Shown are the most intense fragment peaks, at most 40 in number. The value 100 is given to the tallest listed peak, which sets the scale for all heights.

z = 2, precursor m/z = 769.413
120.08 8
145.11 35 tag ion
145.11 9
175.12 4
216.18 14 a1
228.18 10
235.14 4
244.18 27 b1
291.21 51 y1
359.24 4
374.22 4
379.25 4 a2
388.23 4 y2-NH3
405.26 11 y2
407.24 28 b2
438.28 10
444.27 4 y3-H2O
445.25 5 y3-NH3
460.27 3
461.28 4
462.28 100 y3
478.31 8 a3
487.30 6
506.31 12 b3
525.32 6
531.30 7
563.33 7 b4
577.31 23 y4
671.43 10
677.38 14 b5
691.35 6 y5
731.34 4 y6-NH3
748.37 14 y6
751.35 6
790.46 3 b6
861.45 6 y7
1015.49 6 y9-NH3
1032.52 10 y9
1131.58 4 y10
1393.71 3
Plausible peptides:
1) (itraq4)-VYVGNLGNN(deam)GNK(itraq4): secure
Chemical formula: C61[13C]6H108N18[15N]2O21; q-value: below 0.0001; Organism: Mus musculus

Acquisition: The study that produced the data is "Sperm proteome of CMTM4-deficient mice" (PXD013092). Sample source (organism): Mus musculus. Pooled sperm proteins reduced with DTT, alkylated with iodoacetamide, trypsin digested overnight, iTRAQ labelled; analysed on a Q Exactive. Sample details: material: sperm; itraq mix: Cmtm4 knockout and wild type. Proteins were cut into peptides with trypsin. The instrument in this experiment was Q Exactive.